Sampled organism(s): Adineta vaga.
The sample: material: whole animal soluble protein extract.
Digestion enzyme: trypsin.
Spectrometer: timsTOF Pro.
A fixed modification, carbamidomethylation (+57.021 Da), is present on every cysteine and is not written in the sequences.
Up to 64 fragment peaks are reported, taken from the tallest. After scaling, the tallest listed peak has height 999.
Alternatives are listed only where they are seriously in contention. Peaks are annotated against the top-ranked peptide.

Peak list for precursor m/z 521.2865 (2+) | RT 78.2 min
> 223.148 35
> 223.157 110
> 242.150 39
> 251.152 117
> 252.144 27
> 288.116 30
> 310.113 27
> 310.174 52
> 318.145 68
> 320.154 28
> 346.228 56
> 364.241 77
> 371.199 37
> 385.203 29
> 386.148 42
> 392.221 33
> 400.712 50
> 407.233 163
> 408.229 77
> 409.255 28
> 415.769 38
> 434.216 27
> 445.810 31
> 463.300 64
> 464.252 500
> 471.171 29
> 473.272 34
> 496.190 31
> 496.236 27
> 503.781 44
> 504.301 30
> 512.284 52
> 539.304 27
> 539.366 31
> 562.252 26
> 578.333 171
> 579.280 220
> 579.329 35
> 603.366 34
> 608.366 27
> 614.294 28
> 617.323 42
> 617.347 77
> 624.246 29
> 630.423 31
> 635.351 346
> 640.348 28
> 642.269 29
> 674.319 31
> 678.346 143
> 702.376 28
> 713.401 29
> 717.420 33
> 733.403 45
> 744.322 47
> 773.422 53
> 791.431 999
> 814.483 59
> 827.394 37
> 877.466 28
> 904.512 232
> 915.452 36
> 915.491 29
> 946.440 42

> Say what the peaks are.
791.431 [y7], 464.252 [y4], 635.351 [b6], 904.512 [y8], 579.280 [y5], 578.333 [b5], 407.233 [y3], 678.346 [y6], 251.152 [b2], 223.157 [a2], 617.347 [b6-H2O], 364.241 [b3], 318.145 [internal GPY], 463.300 [b4], 346.228 [b3-H2O], 773.422 [y7-H2O], 512.284 [parent-H2O++], 310.174 [y2], 223.148 [b4-H2O++], 877.466 [b8-H2O], 562.252 [y5-NH3]

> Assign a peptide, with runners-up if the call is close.
HILVDGPYK - 0.99

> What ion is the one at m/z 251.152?
You are looking at b2 at m/z 251.152, which corresponds to the first 2 residues (HI), charge 1+.

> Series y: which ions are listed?
y2, y3, y4, y5, y6, y7 and y8.